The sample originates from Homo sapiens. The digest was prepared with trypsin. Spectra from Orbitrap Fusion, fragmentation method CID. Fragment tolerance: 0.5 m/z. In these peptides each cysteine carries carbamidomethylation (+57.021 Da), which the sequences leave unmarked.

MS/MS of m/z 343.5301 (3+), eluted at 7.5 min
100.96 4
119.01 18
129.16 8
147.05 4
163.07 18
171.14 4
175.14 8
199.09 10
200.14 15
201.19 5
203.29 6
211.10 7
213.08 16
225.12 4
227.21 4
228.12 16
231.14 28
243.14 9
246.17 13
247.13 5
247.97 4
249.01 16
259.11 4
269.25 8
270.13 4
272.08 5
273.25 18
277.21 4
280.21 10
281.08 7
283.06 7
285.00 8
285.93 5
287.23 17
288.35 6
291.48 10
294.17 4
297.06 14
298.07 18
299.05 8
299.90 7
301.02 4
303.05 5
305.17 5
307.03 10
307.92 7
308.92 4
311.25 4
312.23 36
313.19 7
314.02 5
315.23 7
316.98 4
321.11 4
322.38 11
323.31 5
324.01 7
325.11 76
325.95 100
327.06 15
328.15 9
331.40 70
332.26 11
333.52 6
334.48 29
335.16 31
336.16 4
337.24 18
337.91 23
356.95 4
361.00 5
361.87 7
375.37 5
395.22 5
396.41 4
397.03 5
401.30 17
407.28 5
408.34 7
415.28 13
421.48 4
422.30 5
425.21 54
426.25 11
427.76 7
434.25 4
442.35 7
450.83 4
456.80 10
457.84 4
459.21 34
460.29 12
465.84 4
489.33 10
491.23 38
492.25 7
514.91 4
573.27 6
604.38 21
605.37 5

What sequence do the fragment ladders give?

The precursor at m/z 343.5301, charge 3+, has a neutral mass of 1027.568 Da.

The y ions, taken from the C-terminus, build up from water plus a proton (19.018):
y1 175.14: +156.12 = R
y2 312.23: +137.09 = H
y3 425.21: +112.98 = L/I
Going from the last y ion to the whole peptide (MH+): 603.37 = a gap, left open

Start at 1.007 (a proton) and follow the b series from the N-terminus:
b ion 434.25: +433.24 = a gap, left open
b ion 491.23: +56.98 = G
b ion 604.38: +113.15 = L/I
From the last b ion to the whole peptide (MH+, less water): 406.19 = a gap, left open

From these steps alone: <433.24>GLLHR. L is written for L/I.

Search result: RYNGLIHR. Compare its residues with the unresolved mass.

The gap of 433.24 is RYN, calculated 433.207.
Its calculated mass is 1027.568 Da, and the precursor gives 1027.568.

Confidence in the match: 95%
Fragment matches: 425.21 [y3]; 491.23 [b4]; 312.23 [y2]; 604.38 [b5]; 246.17 [b4++]; 426.25 [y3 M+1]; 175.14 [y1]; 492.25 [b4 M+1]; 605.37 [b5 M+1]; 434.25 [b3]